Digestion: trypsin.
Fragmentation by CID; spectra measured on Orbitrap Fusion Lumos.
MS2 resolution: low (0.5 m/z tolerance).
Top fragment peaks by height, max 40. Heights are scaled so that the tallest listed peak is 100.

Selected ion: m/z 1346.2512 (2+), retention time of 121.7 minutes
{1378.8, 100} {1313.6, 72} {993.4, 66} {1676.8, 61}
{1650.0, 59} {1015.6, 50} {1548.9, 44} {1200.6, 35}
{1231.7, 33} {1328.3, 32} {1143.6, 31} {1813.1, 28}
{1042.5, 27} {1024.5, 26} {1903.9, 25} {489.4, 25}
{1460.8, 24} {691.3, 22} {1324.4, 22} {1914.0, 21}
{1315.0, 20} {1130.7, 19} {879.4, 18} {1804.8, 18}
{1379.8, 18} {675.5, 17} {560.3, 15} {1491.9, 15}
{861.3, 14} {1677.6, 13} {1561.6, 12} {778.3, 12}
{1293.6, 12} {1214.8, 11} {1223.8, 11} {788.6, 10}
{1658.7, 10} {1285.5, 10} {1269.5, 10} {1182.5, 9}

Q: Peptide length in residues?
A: 21 residues in total.

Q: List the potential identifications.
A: [TMT6plex]-STAAMSTYTGIFTDQVLSVLK[TMT6plex] - high

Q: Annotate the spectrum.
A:
| m/z | ion |
|---|---|
| 1378.8 | y(10)+ |
| 1313.6 | b(11)+ |
| 1676.8 | b(14)+ |
| 1650.0 | y(13)+ |
| 1015.6 | y(7)+ |
| 1548.9 | y(12)+ |
| 1200.6 | b(10)+ |
| 1231.7 | y(9)+ |
| 1143.6 | b(9)+ |
| 1813.1 | y(14)+ |
| 1042.5 | b(8)+ |
| 1024.5 | b(8)-H2O+ |
| 1903.9 | b(16)+ |
| 489.4 | y(2)+ |
| 1460.8 | b(12)+ |
| 691.3 | b(5)+ |
| 1914.0 | y(15)+ |
| 1130.7 | y(8)+ |
| 879.4 | b(7)+ |
| 1804.8 | b(15)+ |
| 1379.8 | y(10)+ iso1 |
| 675.5 | y(4)+ |
| 560.3 | b(4)+ |
| 1491.9 | y(11)+ |
| 861.3 | b(7)-H2O+ |
| 1677.6 | b(14)+ iso1 |
| 778.3 | b(6)+ |
| 1214.8 | y(9)-NH3+ |
| 788.6 | y(5)+ |
| 1658.7 | b(14)-H2O+ |
| 1182.5 | b(10)-H2O+ |

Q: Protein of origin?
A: Apolipoprotein C-II (APOC2, P02655), residues 78 to 98.

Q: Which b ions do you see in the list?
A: b4, b5, b6, b7, b8, b9, b10, b11, b12, b14, b15 and b16.

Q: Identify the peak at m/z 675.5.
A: The signal at m/z 675.5 is annotated y(4)+: the last 4 residues (SVLK), charge 1+.